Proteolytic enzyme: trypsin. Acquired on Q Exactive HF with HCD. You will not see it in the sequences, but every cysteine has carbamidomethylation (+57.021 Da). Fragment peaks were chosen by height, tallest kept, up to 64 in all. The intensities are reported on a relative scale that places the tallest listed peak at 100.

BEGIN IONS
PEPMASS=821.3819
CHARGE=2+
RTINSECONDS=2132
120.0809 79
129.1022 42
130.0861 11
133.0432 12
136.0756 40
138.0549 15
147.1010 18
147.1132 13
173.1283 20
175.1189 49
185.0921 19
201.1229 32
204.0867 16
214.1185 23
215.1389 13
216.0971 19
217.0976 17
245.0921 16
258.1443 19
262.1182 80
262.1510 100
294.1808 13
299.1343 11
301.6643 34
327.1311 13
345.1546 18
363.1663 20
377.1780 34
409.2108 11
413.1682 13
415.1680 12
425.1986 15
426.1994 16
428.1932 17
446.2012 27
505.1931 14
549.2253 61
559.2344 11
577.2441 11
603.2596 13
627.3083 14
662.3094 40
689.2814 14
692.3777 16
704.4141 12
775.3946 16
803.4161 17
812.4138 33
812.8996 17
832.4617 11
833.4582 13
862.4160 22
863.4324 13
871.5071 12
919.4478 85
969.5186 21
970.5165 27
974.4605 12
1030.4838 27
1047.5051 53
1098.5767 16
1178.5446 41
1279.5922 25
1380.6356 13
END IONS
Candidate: FNTTMQGSLLGDDSR
Est. probability: 99%
Mods: none
Formula: C67H108N20O26S
Cleavages seen: 11 of 14
Observed mass: 1640.749 Da
Termini: one end was not made by the enzyme
Fragment assignments: 120.0809 imm(F), 173.1283 int(SL-CO), 175.1189 y1, 201.1229 int(SL), 216.0971 int(NT), 245.0921 b2-NH3, 258.1443 int(GSL), 262.1182 b2, 262.1510 y2, 345.1546 b3-H2O, 363.1663 b3, 377.1780 y3, 446.2012 b4-H2O, 549.2253 y5, 577.2441 b5-H2O, 662.3094 y6, 775.3946 y7, 919.4478 y9, 1030.4838 y10-NH3, 1047.5051 y10, 1178.5446 y11, 1279.5922 y12